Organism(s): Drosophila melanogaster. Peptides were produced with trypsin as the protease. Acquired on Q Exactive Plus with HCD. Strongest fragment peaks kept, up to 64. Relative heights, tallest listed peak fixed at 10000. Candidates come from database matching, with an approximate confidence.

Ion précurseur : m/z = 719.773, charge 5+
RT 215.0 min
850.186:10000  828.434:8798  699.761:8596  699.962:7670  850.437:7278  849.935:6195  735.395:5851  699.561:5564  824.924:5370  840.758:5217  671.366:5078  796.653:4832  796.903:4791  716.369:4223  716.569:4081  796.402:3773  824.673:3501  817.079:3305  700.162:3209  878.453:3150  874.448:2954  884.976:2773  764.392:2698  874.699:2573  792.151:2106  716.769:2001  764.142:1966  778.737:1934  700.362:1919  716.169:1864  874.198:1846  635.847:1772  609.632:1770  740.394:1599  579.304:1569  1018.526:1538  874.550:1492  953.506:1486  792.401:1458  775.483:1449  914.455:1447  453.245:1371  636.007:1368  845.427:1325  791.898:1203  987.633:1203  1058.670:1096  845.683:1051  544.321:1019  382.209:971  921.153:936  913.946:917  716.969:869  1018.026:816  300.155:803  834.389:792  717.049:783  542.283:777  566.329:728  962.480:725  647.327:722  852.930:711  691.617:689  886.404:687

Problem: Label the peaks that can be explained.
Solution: 544.321 y5, 579.304 y11++, 635.847 y12++, 671.366 y13++, 735.395 y14++, 828.434 y15++, 884.976 y16++, 953.506 y17++, 636.007 y17+++, 1018.026 y18++, 740.394 y20+++, 778.737 y21+++, 817.079 y22+++, 840.758 y23+++, 878.453 y24+++, 921.153 y25+++, 1018.526 y27+++, 699.561 y31^5, 300.155 b3, 542.283 b5, 834.389 b7, 962.480 b8, 913.946 b16++, 609.632 b16+++, 647.327 b17+++, 716.169 precursor-H2O^5, 716.369 precursor-NH3^5, 699.761 y31^5 isotope, 699.962 y31^5 2nd isotope, 700.162 y31^5 3rd isotope, 716.569 precursor-NH3^5 isotope, 716.769 precursor-NH3^5 2nd isotope, 716.969 precursor-NH3^5 3rd isotope, 914.455 b16++ isotope

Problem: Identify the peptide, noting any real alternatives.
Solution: TPTLEYEKLADDALEHLWQAISRPGTDAAQVR (confidence 0.90)